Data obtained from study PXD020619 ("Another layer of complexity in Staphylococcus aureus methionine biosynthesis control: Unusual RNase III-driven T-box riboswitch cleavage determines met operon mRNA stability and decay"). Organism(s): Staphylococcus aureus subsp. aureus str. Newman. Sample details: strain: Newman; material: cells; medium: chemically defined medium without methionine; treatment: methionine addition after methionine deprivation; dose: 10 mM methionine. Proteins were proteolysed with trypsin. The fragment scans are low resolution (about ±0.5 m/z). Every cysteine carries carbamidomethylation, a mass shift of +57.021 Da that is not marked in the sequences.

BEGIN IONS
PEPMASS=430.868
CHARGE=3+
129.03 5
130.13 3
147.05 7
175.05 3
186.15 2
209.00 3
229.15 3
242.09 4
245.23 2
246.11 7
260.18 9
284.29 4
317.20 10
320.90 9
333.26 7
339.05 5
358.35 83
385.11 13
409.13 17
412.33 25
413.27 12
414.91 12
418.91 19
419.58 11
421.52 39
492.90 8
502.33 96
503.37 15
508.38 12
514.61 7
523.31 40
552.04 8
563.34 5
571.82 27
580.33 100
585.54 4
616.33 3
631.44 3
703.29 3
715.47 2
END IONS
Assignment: MNYNHNQIEK, 99%
Modifications: none | Formula: C54H83N17O18S | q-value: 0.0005 | Protein match: Leucine--tRNA ligase (leuS, P67512) | Protein positions: 1-10
Fragment assignments: 129.03 -> y1-H2O | 147.05 -> y1 | 229.15 -> b2-NH3 | 246.11 -> b2 | 385.11 -> y6++ | 409.13 -> b3 | 508.38 -> b8++ | 523.31 -> y8++ or b4 | 580.33 -> y9++ | 631.44 -> y5